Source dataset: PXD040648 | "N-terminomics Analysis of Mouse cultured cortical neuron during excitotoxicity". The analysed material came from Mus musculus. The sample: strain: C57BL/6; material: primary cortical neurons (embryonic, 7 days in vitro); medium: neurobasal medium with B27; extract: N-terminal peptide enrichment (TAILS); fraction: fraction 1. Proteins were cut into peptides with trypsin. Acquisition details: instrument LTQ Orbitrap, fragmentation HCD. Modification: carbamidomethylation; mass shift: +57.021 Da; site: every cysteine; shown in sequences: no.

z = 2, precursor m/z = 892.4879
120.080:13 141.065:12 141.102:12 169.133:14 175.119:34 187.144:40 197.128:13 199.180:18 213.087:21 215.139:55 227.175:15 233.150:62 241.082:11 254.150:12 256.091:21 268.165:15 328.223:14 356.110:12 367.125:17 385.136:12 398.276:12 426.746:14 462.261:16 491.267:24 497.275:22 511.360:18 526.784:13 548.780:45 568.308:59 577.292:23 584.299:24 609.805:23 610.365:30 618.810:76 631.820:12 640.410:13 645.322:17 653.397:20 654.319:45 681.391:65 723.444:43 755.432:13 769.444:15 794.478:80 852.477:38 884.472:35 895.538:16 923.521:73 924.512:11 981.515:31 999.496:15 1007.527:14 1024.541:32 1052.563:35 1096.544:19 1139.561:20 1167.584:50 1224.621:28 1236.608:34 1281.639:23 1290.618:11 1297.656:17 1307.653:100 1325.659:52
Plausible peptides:
1) APDQK(me2)LLEEDGTIITL - 0.55
2) other - 0.45
Marked peaks:
1307.653,b12-H2O+
794.478,b7+
923.521,b8+
681.391,b6+
233.150,y2+
568.308,b5+
215.139,y2-H2O+
1325.659,b12+
1167.584,b10+
723.444,int(PDQK(me2)LL)
1052.563,b9+
1224.621,b11+
584.299,b10++
497.275,int(PDQK(me2))
213.087,int(PD)
653.397,a6+
511.360,int(QK(me2)LL)
199.180,int(LL-CO)
1297.656,a12+
462.261,b8++
227.175,int(LL)
328.223,y3-H2O+
526.784,b9++
398.276,int(QK(me2)L)
141.102,a2+